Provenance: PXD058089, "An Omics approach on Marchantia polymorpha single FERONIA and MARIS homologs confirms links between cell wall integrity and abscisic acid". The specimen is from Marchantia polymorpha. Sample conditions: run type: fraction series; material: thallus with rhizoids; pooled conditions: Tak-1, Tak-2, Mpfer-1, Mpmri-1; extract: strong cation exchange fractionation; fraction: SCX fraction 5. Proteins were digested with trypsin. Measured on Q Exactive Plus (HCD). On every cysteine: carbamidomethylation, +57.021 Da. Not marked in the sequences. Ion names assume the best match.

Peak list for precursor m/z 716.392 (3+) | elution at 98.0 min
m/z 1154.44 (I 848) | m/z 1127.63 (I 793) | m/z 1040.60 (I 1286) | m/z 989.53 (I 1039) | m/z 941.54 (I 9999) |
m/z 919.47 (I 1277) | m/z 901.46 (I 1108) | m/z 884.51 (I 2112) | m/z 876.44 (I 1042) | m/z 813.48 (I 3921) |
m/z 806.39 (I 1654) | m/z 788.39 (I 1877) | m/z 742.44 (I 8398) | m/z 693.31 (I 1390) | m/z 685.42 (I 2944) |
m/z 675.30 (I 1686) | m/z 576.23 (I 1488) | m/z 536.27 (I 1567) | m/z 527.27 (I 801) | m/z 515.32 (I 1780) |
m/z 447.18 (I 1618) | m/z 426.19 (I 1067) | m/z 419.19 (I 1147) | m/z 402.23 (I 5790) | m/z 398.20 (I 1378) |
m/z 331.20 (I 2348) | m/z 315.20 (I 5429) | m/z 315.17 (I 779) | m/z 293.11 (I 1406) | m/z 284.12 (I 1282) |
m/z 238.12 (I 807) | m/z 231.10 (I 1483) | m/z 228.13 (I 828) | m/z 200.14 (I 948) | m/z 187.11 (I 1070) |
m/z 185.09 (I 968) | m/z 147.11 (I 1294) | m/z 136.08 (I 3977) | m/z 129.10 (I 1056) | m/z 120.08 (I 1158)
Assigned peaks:
ion	m/z
y11	941.54
y8	742.44
y4	402.23
y3	315.20
imm Y	136.08
y9	813.48
y7	685.42
y10	884.51
b7-H2O	788.39
y5	515.32
b6-H2O	675.30
b7	806.39
b4-H2O	447.18
b5-H2O	576.23
b2	231.10
int(YE)	293.11
b6	693.31
y1	147.11
y12	1040.60
b3-H2O	284.12
b8	919.47
b8-H2O	901.46
int(SV)	187.11
y1-H2O	129.10
int(SP)	185.09
y2-H2O	200.14
int(VGA)	228.13
int(SVGA)	315.17
Rank 1: ETAYEVLLTSVGAAGGLISPAK
Conf.: 99%
Modifications: none
Intensity explained: 83%
Neutral mass: 2146.154 Da